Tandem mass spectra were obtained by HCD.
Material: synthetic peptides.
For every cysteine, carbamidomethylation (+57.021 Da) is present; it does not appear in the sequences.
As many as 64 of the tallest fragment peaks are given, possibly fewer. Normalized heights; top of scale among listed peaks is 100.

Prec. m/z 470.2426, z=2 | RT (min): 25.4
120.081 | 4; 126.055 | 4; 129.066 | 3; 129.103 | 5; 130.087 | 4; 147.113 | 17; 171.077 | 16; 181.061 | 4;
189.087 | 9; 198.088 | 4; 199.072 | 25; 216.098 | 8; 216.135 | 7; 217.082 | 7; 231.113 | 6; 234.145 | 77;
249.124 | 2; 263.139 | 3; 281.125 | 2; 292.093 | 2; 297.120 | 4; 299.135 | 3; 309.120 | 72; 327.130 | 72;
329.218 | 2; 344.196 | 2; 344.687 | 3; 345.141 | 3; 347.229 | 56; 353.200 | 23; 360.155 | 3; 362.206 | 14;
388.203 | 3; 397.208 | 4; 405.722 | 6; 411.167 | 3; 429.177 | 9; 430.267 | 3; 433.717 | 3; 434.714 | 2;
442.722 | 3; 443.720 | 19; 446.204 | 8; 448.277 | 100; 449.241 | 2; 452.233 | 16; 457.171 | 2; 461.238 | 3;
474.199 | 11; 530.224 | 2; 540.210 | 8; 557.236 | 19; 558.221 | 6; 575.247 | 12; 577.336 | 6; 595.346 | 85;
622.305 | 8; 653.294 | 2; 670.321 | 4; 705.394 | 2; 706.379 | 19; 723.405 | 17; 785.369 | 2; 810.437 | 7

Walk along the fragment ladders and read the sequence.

The precursor is at m/z 470.2426, its charge is 2+, and its neutral mass is 938.471 Da.

y series from the C-terminal end, starting value H2O + H+ (19.018):
y1 147.113: +128.095 = K
y2 234.145: +87.032 = S
y3 347.229: +113.084 = L/I
y4 448.277: +101.048 = T
y5 595.346: +147.069 = F
y6 723.405: +128.059 = Q
y7 810.437: +87.032 = S
Remainder from the last y ion to MH+: 129.04 = E

Here is the b series, read from the N-terminus and starting from a proton (1.007):
b2 217.082: +216.075 = a mass that would fit D + T, or E + S
b3 345.141: +128.059 = Q

Matched peptide: ESQFTLSK. Calculated mass: 938.471 Da. Note that the steps do not separate L from I.

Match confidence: confident, 99%
Fragment annotation: 120.081 (F immonium), 129.103 (y1-H2O+), 130.087 (y1-NH3+), 147.113 (y1+), 189.087 (a2+), 198.088 (int. SQ-H2O), 199.072 (b2-H2O+), 216.098 (int. SQ), 216.135 (y2-H2O+), 217.082 (b2+), 231.113 (int. FT-H2O), 234.145 (y2+), 249.124 (int. FT), 327.130 (b3-H2O+), 329.218 (y3-H2O+), 345.141 (b3+), 347.229 (y3+), 353.200 (y6-H2O++), 362.206 (y6++), 397.208 (y7-NH3++), 405.722 (y7++), 430.267 (y4-H2O+), 448.277 (y4+), 449.241 (int. FTLS), 461.238 (precursor-H2O++), 474.199 (b4-H2O+), 575.247 (b5-H2O+), 577.336 (y5-H2O+), 595.346 (y5+), 705.394 (y6-H2O+), 706.379 (y6-NH3+), 723.405 (y6+), 810.437 (y7+)